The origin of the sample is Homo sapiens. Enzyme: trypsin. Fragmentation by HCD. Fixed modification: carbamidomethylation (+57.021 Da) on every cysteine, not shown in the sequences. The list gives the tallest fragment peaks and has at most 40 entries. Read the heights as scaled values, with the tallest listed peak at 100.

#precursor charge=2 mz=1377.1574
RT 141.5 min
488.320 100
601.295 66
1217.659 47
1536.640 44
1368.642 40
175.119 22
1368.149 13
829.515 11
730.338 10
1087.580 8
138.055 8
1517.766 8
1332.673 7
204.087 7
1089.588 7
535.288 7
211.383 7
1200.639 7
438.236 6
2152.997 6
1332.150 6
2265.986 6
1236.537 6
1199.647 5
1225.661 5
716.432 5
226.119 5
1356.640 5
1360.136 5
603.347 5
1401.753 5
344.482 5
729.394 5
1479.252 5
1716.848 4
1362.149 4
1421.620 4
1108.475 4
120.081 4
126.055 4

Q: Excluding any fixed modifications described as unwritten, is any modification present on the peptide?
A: No.

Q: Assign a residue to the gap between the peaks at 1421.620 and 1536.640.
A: The residue matching the gap of 115.020 is aspartate (D), residue mass 115.027.

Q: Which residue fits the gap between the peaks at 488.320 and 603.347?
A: The match is aspartate (D): gap 115.027, residue mass 115.027.

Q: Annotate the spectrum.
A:
imm. F: 120.081
y1: 175.119
y4: 488.320
b5: 601.295
y5: 603.347
y6: 716.432
b6: 730.338
y7: 829.515
b9: 1108.475
y10-H2O: 1199.647
y10-NH3: 1200.639
y10: 1217.659
b10: 1236.537
y11: 1332.673
p-H2O(2+): 1368.149
p-NH3(2+): 1368.642
b12: 1421.620
y13: 1517.766
b13: 1536.640
y15: 1716.848
y18: 2152.997
b19: 2265.986

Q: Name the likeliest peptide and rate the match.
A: SRELDECFAQANDQMEILDSLIR
Estimated confidence: secure
Other possibilities: none

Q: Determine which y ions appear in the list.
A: y1, y4, y5, y6, y7, y10, y11, y13, y15 and y18.

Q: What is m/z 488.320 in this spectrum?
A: Assignment for m/z 488.320: y4, i.e. the last 4 residues (SLIR), charge 1+.